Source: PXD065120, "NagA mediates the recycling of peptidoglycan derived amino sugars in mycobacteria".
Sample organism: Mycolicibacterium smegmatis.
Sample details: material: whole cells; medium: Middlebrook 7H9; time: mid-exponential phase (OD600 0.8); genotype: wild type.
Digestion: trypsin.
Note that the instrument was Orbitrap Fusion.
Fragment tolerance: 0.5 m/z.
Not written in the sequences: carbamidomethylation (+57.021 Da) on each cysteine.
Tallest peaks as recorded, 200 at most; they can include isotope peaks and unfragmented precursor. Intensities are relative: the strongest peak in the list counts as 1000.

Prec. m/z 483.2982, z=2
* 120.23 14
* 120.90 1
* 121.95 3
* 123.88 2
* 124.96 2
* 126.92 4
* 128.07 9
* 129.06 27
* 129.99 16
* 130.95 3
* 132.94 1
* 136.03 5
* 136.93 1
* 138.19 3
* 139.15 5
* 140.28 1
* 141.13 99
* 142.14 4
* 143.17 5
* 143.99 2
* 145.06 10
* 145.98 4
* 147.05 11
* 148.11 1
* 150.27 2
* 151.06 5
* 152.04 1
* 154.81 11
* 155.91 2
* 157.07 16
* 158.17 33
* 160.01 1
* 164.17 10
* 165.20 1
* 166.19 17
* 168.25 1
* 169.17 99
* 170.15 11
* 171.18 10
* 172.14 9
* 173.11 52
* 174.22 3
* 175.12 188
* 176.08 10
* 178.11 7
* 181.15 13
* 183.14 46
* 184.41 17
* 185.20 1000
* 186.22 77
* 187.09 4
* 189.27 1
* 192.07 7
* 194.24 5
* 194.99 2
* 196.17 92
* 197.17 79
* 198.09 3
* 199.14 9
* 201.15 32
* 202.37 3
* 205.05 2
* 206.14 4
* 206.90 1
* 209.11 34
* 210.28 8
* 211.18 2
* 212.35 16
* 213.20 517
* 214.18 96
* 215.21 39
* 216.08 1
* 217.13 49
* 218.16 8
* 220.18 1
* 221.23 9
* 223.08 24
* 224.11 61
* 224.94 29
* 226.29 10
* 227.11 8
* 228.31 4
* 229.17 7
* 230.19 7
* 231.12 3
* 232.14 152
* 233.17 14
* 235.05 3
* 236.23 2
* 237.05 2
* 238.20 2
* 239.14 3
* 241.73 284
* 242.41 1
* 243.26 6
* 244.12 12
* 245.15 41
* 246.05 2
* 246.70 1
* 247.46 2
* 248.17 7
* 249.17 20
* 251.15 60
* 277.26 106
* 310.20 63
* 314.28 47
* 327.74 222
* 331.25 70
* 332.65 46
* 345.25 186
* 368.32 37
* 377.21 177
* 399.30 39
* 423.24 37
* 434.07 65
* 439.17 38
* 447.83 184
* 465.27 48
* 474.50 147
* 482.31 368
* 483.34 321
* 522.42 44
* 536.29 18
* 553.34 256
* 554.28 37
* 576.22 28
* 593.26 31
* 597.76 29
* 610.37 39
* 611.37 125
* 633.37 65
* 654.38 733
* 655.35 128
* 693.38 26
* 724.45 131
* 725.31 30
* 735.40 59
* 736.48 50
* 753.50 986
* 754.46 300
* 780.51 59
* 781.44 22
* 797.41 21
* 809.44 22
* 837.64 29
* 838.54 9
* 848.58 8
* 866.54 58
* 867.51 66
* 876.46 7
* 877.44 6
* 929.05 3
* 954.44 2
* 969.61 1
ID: VIVTAHLGR
Confidence: high
PTMs: none
Theoretical neutral mass: 964.5818 Da
Error: +0.0 ppm
Matched intensity: 61%
Bonds covered: 8 of 8
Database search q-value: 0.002
From protein: Phosphoglycerate kinase (pgk, A0QWW3)
Location: 58-66
Protein's organism: Mycolicibacterium smegmatis
Labelled peaks:
158.17,y1-17
175.12,y1
185.20,a2
196.17,b2-17
213.20,b2
232.14,y2
241.73,y4(2+)
277.26,y5(2+)
327.74,y6(2+)
345.25,y3
377.21,y7(2+)
465.27,y4-17
474.50,precursor-18(2+)
553.34,y5
554.28,y5 isotope
654.38,y6
655.35,y6 isotope
735.40,y7-18
753.50,y7
754.46,y7 isotope
866.54,y8